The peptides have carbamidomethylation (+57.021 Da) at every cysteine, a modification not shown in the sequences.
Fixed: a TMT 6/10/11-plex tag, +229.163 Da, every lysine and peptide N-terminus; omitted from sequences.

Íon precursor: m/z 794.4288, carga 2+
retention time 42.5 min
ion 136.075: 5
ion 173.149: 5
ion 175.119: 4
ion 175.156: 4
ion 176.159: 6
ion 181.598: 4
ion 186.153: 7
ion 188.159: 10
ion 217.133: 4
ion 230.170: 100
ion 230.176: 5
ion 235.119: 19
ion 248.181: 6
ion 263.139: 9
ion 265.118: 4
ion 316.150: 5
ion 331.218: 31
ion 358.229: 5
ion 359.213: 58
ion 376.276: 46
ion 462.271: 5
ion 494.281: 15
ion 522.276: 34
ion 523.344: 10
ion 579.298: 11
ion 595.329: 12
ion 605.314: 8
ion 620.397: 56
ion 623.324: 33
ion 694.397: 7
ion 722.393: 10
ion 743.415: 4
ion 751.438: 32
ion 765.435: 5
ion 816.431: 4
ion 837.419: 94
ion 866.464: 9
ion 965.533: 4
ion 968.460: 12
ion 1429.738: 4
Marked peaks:
- 376.28: y1 +K
- 523.34: y2 +F
- 620.40: y3 +P
- 751.44: y4 +M
- 866.46: y5 +D
- 965.53: y6 +V
- 359.21: b1 +E
- 522.28: b2 +Y
- 623.32: b3 +T
- 722.39: b4 +V
- 837.42: b5 +D
- 968.46: b6 +M
- 605.31: b3-H2O
- 331.22: a1
- 494.28: a2
- 595.33: a3
- 694.40: a4
- 265.12: internal YT
- 316.15: internal TVD
- 136.08: Imm-Y
- 230.17: whole tag
Candidate: EYTVDMPFK, very strong, 99%
PTMs: only the fixed ones | Precursor mass error: +0.7 ppm | Bond coverage: 8 of 8 | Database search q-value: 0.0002 | Observed mass: 1586.843 Da

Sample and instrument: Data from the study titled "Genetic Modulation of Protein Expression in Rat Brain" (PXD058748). Sample source (organism): Rattus norvegicus. Experimental condition: material: whole brain. The digesting enzyme was trypsin. Instrument and fragmentation method: Orbitrap Fusion, HCD.